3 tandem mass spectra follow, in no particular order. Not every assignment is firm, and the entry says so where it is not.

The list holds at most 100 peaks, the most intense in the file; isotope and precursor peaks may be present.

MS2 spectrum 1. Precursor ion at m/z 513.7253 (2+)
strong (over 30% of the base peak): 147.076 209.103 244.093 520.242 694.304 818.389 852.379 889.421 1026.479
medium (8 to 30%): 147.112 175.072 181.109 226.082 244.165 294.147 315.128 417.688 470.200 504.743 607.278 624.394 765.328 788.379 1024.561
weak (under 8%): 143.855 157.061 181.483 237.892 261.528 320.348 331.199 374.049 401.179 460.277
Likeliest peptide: SSSASSPEM[+15.9949]K [secure]
Backbone bonds with an ion: 8 of 9
Protein match: Serine/arginine repetitive matrix protein 2 (SRRM2, Q9UQ35)
Residues: 1419-1428
Neutral mass: 1025.436 Da
Stretches of unproven order: P7-E8
Fragment ions: a2 at 147.076, y1 at 147.112, b2-18 at 157.061, b2 at 175.072, b3-18 at 244.093, y2 at 294.147, b4-18 at 315.128, y8-18^2 at 417.688, y9^2 at 470.200, y4 at 520.242, y5 at 607.278, y6 at 694.304, y7 at 765.328, y8-64 at 788.379, y8 at 852.379

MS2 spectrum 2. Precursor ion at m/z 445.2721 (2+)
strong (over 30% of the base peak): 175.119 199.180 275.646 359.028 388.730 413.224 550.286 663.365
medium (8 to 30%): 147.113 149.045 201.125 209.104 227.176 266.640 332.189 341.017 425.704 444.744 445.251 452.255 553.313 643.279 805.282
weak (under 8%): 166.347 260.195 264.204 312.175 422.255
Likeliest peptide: LLLHTHR [secure]
Backbone bonds with an ion: 6 of 6
Protein match: Serine/threonine-protein kinase/endoribonuclease IRE2 (ERN2, Q76MJ5)
Residues: 889-895
Neutral mass: 888.530 Da
Stretches of unproven order: none
Fragment ions: y1 at 175.119, a2 at 199.180, b2 at 227.176, y4-18^2 at 266.640, y4^2 at 275.646, y2 at 312.175, y5^2 at 332.189, y6^2 at 388.730, y3 at 413.224, y4 at 550.286, y5 at 663.365

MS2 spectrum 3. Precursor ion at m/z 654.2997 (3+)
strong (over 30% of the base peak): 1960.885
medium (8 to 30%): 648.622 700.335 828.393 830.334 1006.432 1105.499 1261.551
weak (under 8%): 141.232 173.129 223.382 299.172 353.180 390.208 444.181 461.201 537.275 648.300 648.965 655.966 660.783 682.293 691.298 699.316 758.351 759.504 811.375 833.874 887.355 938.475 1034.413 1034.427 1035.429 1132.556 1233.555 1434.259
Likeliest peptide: TVWPDETMGPFGPQDQR [uncertain]
Neutral mass: 1959.877 Da
Fragment ions: a2 at 173.129, p-18^3 at 648.300, p-17^3 at 648.622, y6 at 700.335, b7-18 at 811.375, y11 at 1233.555, b11 at 1261.551, p at 1960.885

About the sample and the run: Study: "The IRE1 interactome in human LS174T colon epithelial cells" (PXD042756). Source organism: Homo sapiens. Peptides were produced with trypsin as the protease. The mass spectrometer used for acquisition was Q Exactive. The peak lists were processed by MaxQuant, which moves fragments of known charge to their 1+ m/z.